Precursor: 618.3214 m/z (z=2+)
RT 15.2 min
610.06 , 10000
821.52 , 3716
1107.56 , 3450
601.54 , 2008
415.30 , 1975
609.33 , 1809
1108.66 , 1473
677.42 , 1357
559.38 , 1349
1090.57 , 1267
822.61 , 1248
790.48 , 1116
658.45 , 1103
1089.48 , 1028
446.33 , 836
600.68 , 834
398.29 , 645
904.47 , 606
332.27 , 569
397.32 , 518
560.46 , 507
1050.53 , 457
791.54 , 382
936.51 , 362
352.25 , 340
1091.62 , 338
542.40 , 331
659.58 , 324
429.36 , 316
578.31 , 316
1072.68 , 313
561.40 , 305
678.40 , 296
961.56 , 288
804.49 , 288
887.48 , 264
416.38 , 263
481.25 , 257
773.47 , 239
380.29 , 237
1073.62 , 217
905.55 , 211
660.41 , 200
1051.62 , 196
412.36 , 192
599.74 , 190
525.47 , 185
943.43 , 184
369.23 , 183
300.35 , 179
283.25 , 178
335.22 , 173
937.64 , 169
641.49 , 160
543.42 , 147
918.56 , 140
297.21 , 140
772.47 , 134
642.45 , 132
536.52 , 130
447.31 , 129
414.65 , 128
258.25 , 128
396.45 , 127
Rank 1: KGNDYVLNGQK (confidence 0.99)
Calculated mass: 1234.6306 Da | Error: -1.9 ppm | Share of listed intensity explained: 64% | Backbone bonds with an ion: 10 of 10 | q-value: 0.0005 | Source protein: Medium-chain specific acyl-CoA dehydrogenase, mitochondrial (A0A8W8KTG8) | Order not shown by the fragments: none
Fragment assignments: 821.52 [y7]; 1107.56 [y10]; 415.30 [b4]; 609.33 [parent-H2O^2]; 1108.66 [y10 iso1]; 677.42 [b6]; 559.38 [y5]; 1090.57 [y10-NH3]; 822.61 [y7 iso1]; 790.48 [b7]; 658.45 [y6]; 1089.48 [b10]; 446.33 [y4]; 398.29 [b4-NH3]; 904.47 [b8]; 332.27 [y3]; 397.32 [b4-H2O]; 560.46 [y5 iso1]; 1050.53 [y9]; 791.54 [b7 iso1]; 936.51 [y8]; 1091.62 [y10-NH3 iso1]; 542.40 [y5-NH3]; 659.58 [y6 iso1]; 429.36 [y4-NH3]; 578.31 [b5]; 1072.68 [b10-NH3]; 678.40 [b6 iso1]; 961.56 [b9]; 804.49 [y7-NH3]; 887.48 [b8-NH3]; 416.38 [b4 iso1]; 773.47 [b7-NH3]; 1073.62 [b10-NH3 iso1]; 905.55 [b8 iso1]; 1051.62 [y9 iso1]; 937.64 [y8 iso1]; 543.42 [y5-NH3 iso1]; 447.31 [y4 iso1]

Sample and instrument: Source species: Magallana gigas. Sample conditions: material: gill mitochondria. Protein digestion was performed with trypsin. Fragmented by CID. Fragments were measured at unit resolution, so match them within 0.5 m/z.